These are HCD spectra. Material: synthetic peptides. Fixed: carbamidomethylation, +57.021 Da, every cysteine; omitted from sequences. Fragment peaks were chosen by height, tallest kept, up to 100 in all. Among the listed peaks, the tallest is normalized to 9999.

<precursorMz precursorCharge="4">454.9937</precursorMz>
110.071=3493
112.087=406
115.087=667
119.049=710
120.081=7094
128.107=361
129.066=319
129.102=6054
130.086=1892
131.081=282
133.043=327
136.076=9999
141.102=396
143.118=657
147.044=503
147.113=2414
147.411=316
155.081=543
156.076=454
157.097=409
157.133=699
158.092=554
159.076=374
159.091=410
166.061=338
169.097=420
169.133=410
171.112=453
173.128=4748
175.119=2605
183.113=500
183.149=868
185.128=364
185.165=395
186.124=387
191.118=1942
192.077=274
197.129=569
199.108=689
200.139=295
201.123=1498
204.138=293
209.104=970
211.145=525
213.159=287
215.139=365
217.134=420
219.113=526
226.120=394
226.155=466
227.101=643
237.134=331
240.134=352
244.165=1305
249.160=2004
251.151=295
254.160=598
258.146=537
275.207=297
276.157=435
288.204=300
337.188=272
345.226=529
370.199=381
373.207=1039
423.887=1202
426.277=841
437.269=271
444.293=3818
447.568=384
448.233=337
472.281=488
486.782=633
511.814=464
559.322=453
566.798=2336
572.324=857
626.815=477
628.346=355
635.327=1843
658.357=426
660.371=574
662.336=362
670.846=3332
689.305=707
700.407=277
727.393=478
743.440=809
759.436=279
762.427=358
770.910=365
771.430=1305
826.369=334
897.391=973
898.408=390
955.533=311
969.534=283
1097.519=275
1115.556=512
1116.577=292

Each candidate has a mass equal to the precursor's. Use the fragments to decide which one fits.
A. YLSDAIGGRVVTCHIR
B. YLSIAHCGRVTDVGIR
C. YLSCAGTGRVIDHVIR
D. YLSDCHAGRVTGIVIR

Choice B (YLSIAHCGRVTDVGIR). Matches (b and y ions) = 4 for A, 15 for B, 4 for C and 4 for D.

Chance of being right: 0.99
Interpreted peaks: H immonium at 110.071; R-NH3 immonium at 112.087; C(cam) immonium at 133.043; Y immonium at 136.076; y1-NH3 at 158.092; y1 at 175.119; a2 at 249.160; y2 at 288.204; y3 at 345.226; y11(3+) at 423.887; y4 at 444.293; y12(3+) at 447.568; y9(2+) at 486.782; y5 at 559.322; y10(2+) at 566.798; y11-NH3(2+) at 626.815; y11(2+) at 635.327; y6 at 660.371; y12-NH3(2+) at 662.336; y12(2+) at 670.846; y13(2+) at 727.393; y7 at 759.436; y14(2+) at 770.910; y9-NH3 at 955.533; y10-NH3 at 1115.556